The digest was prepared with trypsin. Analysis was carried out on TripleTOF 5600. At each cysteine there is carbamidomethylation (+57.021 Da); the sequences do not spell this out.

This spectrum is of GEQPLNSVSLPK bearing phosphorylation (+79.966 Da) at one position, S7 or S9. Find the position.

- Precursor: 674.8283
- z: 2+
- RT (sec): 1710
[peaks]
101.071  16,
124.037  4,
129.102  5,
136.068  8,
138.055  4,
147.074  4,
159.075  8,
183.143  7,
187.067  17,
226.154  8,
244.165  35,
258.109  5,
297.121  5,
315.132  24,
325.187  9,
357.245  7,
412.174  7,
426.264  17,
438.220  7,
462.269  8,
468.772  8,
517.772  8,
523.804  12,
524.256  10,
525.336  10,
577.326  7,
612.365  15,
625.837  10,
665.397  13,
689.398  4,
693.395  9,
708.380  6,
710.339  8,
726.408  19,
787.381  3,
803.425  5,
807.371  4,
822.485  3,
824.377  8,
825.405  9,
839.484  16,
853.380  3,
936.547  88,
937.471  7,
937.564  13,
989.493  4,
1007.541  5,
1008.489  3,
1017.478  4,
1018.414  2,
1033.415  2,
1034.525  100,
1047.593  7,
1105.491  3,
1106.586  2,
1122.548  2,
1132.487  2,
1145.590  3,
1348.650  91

Agreement with y4 at 524.256 and b8 at 825.405 is found for S9 but not for S7. The site is S9: GEQPLNSVS(ph)LPK.

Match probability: 99%
Interpreted peaks:
mz,ion
1034.525,y9
1348.650,precursor
936.547,y9-H3PO4
244.165,y2
315.132,b3
726.408,y7-H3PO4
426.264,y4-H3PO4
839.484,y8-H3PO4
101.071,imm Q
612.365,y6-H3PO4
524.256,y4
525.336,y5-H3PO4
625.837,precursor-H3PO4^2
325.187,internal-PLN
825.405,b8
710.339,y6
824.377,y7
159.075,a2
468.772,y9-H3PO4^2
517.772,y9^2
226.154,y2-H2O
937.471,y8
357.245,y3
297.121,b3-H2O
258.109,internal-EQ
129.102,y1-H2O
807.371,y7-NH3
1105.491,b10